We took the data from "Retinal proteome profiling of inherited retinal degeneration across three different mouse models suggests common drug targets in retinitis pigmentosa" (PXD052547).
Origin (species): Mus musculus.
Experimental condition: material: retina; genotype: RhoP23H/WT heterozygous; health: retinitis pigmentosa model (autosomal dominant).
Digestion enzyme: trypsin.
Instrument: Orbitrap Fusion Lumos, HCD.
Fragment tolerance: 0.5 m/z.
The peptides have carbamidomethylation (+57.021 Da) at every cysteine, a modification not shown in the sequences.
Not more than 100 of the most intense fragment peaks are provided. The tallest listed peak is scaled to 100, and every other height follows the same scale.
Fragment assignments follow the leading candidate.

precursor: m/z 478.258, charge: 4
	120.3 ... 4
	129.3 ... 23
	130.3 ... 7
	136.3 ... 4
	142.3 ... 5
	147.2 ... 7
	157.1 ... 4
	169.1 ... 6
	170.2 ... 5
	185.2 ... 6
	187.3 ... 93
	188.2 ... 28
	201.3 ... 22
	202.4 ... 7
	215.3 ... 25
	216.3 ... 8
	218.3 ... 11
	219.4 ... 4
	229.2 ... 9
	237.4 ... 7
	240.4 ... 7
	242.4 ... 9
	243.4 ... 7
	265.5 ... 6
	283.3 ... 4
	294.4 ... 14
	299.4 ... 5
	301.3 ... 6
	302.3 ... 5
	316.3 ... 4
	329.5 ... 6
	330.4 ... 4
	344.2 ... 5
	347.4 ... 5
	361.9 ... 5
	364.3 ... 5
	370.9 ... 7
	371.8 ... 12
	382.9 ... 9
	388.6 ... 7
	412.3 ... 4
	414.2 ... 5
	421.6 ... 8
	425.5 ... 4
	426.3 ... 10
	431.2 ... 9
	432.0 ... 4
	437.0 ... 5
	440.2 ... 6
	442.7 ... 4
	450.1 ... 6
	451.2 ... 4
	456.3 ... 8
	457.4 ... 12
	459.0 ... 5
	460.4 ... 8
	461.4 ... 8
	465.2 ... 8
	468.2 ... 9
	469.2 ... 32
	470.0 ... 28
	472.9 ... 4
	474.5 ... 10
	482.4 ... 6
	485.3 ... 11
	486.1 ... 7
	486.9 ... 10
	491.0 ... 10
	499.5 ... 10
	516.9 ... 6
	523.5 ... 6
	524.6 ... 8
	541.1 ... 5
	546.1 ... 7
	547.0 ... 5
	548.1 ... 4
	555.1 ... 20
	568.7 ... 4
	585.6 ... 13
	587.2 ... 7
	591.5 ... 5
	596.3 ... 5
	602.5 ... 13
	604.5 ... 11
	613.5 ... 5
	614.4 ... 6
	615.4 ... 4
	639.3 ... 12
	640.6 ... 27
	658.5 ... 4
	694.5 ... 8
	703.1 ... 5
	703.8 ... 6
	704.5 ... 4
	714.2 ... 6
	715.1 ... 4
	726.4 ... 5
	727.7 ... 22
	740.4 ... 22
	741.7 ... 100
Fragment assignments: y1 (147.2); y2-NH3 (201.3); b4(2+) (215.3); y2 (218.3); y4 (474.5); b9(2+) (491.0); b10(2+) (555.1); y5 (602.5); b11(2+) (604.5); y13(2+) (741.7)
Candidate: EKGNLTHSLQVTQQQAK [very likely]
PTMs: none
Formula: C80H136N26O28
Theoretical neutral mass: 1909.0017 Da
Explained intensity: 22%
Bond coverage: 8 of 16
Source protein: Rootletin (Crocc, Q8CJ40)
Species: Mus musculus
Observed mass: 1909.003 Da
Residues the ladder does not order: E1-N4, L5-L9